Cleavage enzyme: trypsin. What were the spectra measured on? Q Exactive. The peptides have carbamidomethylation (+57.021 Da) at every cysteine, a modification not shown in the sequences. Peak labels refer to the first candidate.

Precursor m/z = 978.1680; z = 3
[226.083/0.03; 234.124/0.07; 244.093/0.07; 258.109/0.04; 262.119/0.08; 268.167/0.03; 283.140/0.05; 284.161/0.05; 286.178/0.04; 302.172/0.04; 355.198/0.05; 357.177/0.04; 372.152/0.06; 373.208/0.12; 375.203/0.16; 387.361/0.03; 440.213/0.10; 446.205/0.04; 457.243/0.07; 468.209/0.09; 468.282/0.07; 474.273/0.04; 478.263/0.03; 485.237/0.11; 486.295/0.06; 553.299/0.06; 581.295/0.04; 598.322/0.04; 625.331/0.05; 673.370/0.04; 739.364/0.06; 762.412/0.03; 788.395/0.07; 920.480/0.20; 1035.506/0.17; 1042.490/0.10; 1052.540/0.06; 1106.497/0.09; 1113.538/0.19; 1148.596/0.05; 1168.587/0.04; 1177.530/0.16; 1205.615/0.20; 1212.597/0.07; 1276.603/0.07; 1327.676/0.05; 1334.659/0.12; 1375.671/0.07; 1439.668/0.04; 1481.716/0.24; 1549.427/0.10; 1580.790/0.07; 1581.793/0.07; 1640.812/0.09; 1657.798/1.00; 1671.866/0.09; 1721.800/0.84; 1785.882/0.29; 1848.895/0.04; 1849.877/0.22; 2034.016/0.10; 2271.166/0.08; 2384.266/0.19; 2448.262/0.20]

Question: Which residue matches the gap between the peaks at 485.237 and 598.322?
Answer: The gap amounts to 113.085; the matching residue is leucine or isoleucine (L/I) at residue mass 113.084.

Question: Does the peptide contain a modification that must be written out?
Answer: Yes. The peptide carries the following: oxidation on M21.

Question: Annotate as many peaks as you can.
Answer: 478.263 -> y4 | 625.331 -> y5 +F | 788.395 -> y6 +Y | 1106.497 -> y9 +GNM(+15.99) | 1177.530 -> y10 +A | 1276.603 -> y11 +V | 1439.668 -> y12 +Y | 1721.800 -> y15 +PGQ | 2034.016 -> y18 +AIK | 2448.262 -> y22 | 258.109 -> b3 +GAE | 372.152 -> b4 +N | 485.237 -> b5 +I | 598.322 -> b6 +L | 1113.538 -> y10-CH4SO | 1212.597 -> y11-CH4SO | 1375.671 -> y12-CH4SO | 1657.798 -> y15-CH4SO | 2384.266 -> y22-CH4SO | 581.295 -> b6-NH3 | 457.243 -> a5 | 268.167 -> int TIA-H2O | 283.140 -> int PGQ | 284.161 -> int LST-H2O | 286.178 -> int TIA | 302.172 -> int LST | 357.177 -> int ENI | 373.208 -> int STIA | 446.205 -> int PGQY

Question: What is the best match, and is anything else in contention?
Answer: GAENILSTIAIKPGQYVAGNM(+15.99)YFTTTR, 99%

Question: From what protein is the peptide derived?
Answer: Tyrosine phenol-lyase (tpl, A0A0B7GY79, Treponema phagedenis), residues 107 to 133.

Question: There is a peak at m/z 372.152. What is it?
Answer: m/z 372.152, ion b4, the first 4 residues (GAEN), charge 1+.

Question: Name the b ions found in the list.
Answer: b3, b4, b5 and b6.

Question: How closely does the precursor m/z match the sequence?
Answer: Taking 978.1673 as the calculated m/z, the error equals +0.7 ppm.